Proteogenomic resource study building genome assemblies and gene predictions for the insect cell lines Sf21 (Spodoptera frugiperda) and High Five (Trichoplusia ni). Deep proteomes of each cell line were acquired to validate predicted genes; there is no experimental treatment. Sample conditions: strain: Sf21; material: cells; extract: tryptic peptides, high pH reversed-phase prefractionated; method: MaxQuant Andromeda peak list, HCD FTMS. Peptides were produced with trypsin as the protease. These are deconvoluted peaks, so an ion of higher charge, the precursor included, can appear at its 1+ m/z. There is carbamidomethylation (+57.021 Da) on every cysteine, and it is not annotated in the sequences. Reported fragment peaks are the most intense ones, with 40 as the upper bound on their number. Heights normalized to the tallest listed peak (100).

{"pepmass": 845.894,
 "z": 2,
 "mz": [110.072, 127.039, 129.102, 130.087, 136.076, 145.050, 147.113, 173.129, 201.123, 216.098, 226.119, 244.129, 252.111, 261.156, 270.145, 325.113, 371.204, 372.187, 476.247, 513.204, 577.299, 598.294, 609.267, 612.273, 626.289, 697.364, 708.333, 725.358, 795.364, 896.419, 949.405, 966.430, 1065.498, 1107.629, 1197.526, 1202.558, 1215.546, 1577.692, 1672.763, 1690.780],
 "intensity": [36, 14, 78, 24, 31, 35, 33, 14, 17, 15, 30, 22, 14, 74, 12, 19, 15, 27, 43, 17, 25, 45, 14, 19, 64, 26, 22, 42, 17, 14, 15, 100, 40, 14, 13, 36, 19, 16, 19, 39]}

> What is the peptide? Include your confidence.
ISSSNHVGNSMTSQNK - 0.99

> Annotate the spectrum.
110.072 is imm. H | 129.102 is y1-H2O | 130.087 is y1-NH3 | 147.113 is y1 | 173.129 is a2 | 201.123 is b2 | 216.098 is int(SQ) | 244.129 is y2-NH3 | 252.111 is int(NH) | 261.156 is y2 | 270.145 is b3-H2O | 371.204 is y3-H2O | 372.187 is y3-NH3 | 476.247 is y4 | 577.299 is y5 | 598.294 is a6 | 609.267 is b6-NH3 | 626.289 is b6 | 697.364 is a7 | 708.333 is y6 | 725.358 is b7 | 795.364 is y7 | 896.419 is b9 | 949.405 is y9-NH3 | 966.430 is y9 | 1065.498 is y10 | 1197.526 is b12-H2O | 1202.558 is y11 | 1215.546 is b12 | 1577.692 is y15 | 1690.780 is precursor

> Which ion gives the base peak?
m/z 966.430 = y9; the last 9 residues (GNSMTSQNK), charge 1+.

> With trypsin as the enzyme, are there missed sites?
None present.

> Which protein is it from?
RNA helicase (LOC118281599, A0A2H1W8U6, Spodoptera frugiperda), residues 7 to 22.

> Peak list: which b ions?
b2, b6, b7, b9 and b12.